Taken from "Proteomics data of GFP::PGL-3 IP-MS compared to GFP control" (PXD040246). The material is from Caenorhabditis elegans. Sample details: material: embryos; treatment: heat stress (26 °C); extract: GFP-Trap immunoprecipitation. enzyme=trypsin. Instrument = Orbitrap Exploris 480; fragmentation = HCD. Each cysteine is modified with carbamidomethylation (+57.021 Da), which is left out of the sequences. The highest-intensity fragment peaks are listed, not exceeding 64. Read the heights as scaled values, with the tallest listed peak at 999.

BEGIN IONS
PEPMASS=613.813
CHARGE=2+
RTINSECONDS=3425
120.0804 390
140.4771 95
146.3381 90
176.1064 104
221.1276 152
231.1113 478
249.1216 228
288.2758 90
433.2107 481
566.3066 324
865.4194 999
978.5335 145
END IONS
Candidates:
  FTLPSDFPFR (fairly high, 90%)
Modifications: none | Calculated monoisotopic mass: 1225.6132 Da | Share of listed intensity explained: 85% | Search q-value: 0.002
Annotated peaks:
566.3066,y4
865.4194,y7 +PSD
433.2107,y7(2+)
249.1216,b2 +FT
231.1113,b2-H2O
221.1276,a2
120.0804,imm F